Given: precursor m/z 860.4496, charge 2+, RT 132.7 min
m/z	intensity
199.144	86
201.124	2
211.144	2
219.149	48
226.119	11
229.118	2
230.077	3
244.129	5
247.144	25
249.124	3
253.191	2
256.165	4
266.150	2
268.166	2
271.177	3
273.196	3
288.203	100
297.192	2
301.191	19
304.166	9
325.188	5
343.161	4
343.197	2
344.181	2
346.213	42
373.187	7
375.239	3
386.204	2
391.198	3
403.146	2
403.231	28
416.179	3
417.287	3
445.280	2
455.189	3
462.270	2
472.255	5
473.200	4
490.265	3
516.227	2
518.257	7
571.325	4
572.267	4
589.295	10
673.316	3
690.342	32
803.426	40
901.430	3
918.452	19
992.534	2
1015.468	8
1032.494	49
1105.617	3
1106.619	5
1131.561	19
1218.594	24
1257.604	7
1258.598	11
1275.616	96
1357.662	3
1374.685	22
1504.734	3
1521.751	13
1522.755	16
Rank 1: VVFVGSVNDITADDLR
Match probability: 99%
PTMs: none; Elemental formula: C75H122N20O26; Calculated monoisotopic mass: 1718.8839 Da; Precursor error: +0.4 ppm; Bond coverage: 13 of 15; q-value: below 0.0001; Source protein: Light-independent protochlorophyllide reductase subunit N (bchN, Q9F716); Species: Chlorobaculum tepidum; Observed mass: 1718.885 Da
Peak identities: 288.203 (y(2)); 1275.616 (y(12)); 199.144 (b(2)); 1032.494 (y(9)); 219.149 (internal VF-CO); 346.213 (b(3)); 803.426 (y(7)); 690.342 (y(6)); 403.231 (y(3)); 247.144 (internal VF); 1218.594 (y(11)); 1374.685 (y(13)); 1131.561 (y(10)); 918.452 (y(8)); 1522.755 (y(14) isotope); 1521.751 (y(14)); 1258.598 (y(12)-NH3); 226.119 (internal VGS-H2O); 589.295 (y(5)); 304.166 (internal FVG); 1015.468 (y(9)-NH3); 518.257 (y(4)); 1257.604 (y(12)-H2O); 244.129 (internal VGS); 571.325 (b(6)-H2O); 343.161 (internal NDI); 572.267 (y(5)-NH3); 271.177 (y(2)-NH3); 417.287 (a(4)); 230.077 (internal ND); 901.430 (y(8)-NH3); 391.198 (internal FVGS); 673.316 (y(6)-NH3); 416.179 (internal SVND); 1504.734 (y(14)-NH3); 1357.662 (y(13)-NH3); 201.124 (internal DI-CO); 343.197 (internal VGSV); 403.146 (internal TADD); 229.118 (internal DI); 445.280 (b(4)); 386.204 (y(3)-NH3)

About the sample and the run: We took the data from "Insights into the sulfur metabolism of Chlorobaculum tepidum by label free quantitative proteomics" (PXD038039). The sample originates from Chlorobaculum tepidum TLS. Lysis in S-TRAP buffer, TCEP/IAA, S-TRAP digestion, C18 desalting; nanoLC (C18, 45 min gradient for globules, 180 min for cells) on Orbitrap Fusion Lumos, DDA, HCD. Enzymatic digestion was performed using trypsin. Precursors were fragmented using HCD.